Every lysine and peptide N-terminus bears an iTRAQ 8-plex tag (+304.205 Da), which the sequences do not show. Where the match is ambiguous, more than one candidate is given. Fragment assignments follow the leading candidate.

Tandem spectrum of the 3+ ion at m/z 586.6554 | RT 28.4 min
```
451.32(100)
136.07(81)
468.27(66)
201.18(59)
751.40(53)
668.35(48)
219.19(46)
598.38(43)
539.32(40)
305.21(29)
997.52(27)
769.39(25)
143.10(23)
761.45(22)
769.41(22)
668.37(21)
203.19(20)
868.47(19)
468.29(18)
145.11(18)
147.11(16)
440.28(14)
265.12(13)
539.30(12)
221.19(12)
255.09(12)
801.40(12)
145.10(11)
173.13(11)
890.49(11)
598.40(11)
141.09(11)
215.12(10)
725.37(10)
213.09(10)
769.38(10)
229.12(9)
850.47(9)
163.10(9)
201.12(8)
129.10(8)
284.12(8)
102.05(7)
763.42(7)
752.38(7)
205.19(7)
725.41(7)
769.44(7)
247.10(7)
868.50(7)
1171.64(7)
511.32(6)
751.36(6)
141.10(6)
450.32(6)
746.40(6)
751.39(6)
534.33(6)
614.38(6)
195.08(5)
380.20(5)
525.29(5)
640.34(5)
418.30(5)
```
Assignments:
y1	451.32
y2	598.38
y3	761.45
y4	890.49
b1	468.27
b2	539.32
b3	668.35
b5	868.47
b6	997.52
b4-H2O	751.39
b5-H2O	850.47
a1	440.28
a2	511.32
int(TV-CO)	173.13
int(TV)	201.12
int(VE)	229.12
immonium E	102.05
immonium Y	136.07
intact tag	305.21
Proposed sequence: YAETVEYFK
ID confidence: 0.99
Modifications: only the fixed ones | Elemental formula: C69[13C]14H124N16[15N]2O23 | Calculated monoisotopic mass: 1756.9497 Da | Precursor mass error: -3.0 ppm | Explained intensity: 48% | Cleavages seen: 7 of 8 | Organism: Thermococcus eurythermalis | Residues the ladder does not order: T4-V5

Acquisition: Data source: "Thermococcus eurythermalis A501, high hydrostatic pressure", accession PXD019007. Species sampled: Thermococcus eurythermalis. Cells lysed in urea/thiourea/CHAPS, reduced, alkylated, acetone precipitated, trypsin digested, 8-plex iTRAQ labelled, pooled, SCX fractionated into 20 fractions; nano-LC C18 35 min gradient, TripleTOF 5600 IDA. Proteins were subjected to digestion with trypsin. Instrument = TripleTOF 5600.